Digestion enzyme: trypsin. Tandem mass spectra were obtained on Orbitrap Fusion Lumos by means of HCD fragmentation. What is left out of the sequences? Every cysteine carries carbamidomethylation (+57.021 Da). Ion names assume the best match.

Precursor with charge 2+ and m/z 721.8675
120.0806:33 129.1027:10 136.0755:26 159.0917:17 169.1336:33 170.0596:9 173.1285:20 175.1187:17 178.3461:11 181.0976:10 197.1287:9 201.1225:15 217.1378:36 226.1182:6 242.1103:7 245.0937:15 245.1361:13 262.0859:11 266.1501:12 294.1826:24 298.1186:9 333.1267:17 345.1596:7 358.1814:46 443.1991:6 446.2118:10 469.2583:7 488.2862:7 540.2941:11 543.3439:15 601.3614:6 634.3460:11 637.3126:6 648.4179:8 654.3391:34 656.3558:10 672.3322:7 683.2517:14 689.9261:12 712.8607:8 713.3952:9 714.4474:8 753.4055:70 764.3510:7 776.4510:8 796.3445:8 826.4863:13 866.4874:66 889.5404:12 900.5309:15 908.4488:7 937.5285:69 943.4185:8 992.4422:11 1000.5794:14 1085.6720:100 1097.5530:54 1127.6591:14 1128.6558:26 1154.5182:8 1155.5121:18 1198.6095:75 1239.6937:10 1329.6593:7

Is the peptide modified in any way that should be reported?
Modifications to report: none.

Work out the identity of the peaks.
{"F immonium": 120.0806, "y1": 175.1187, "a2": 217.1378, "b2": 245.1361, "int TC": 262.0859, "int TCA": 333.1267, "int CAI": 345.1596, "int TCAI": 446.2118, "y3": 469.2583, "y4": 540.2941, "y5-NH3": 637.3126, "y5": 654.3391, "b6-H2O": 672.3322, "precursor-H2O 2+": 712.8607, "y6": 753.4055, "y7": 866.4874, "y8": 937.5285, "y9": 1097.5530, "y10": 1198.6095, "y11": 1329.6593}

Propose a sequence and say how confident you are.
LMTCAIVNAFFR - 0.99

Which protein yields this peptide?
Immunity-related GTPase family M protein 1 (Irgm1, Q60766), residues 353 to 364 (not unique: other genes encoding it, 1).

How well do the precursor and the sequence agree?
Referenced to the computed m/z of 721.8678, the error is -0.4 ppm.

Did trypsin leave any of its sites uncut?
None present.